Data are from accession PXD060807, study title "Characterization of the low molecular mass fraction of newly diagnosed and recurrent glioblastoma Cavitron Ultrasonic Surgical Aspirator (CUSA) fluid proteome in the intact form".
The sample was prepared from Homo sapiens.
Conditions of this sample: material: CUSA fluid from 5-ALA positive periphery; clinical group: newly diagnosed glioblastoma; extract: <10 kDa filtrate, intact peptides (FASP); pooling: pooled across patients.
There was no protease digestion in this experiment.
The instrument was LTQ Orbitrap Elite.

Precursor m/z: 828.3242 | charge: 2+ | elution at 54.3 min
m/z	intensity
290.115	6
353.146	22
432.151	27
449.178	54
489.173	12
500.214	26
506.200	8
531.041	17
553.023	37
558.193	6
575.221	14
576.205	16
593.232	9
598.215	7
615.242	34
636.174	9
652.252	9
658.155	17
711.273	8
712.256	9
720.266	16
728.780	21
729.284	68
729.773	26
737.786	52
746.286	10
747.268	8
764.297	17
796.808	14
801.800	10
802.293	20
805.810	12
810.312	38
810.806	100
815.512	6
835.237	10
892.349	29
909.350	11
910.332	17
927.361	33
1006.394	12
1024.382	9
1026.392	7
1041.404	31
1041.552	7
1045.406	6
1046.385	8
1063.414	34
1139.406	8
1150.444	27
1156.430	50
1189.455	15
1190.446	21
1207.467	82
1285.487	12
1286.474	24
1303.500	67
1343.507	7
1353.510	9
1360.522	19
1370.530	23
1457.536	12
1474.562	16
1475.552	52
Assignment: GGGNYGSGNYNDFGNY (near certain)
Monoisotopic mass: 1654.6284 Da | Precursor error: +3.3 ppm | Intensity explained: 65% | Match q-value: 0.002 | Protein: Heterogeneous nuclear ribonucleoproteins A2/B1 (HNRNPA2B1, P22626) | Position in protein: 291-306 | Species: Homo sapiens | Observed mass: 1654.634 Da | Residues the ladder does not order: G1-N4
Ions assigned: 1207.467 y11 | 729.284 y6 | 1303.500 b13 | 449.178 b5 | 1156.430 b12 | 1063.414 y9 | 615.242 y5 | 927.361 b10 | 1041.404 b11 | 892.349 y7 | 432.151 b5-NH3 | 1150.444 y10 | 500.214 y4 | 1286.474 b13-NH3 | 1370.530 y12 | 353.146 y3 | 1190.446 y11-NH3 | 1360.522 b14 | 910.332 b10-NH3 | 764.297 b9 | 576.205 b7-NH3 | 1474.562 b15 | 1189.455 y11-H2O | 575.221 b7-H2O | 1006.394 y8 | 1457.536 b15-NH3 | 489.173 b6-NH3 | 1285.487 b13-H2O | 909.350 b10-H2O | 746.286 b9-H2O | 1353.510 y12-NH3 | 593.232 b7 | 1024.382 b11-NH3 | 712.256 y6-NH3 | 747.268 b9-NH3 | 1046.385 y9-NH3 | 506.200 b6 | 711.273 y6-H2O | 1139.406 b12-NH3 | 598.215 y5-NH3 | 1045.406 y9-H2O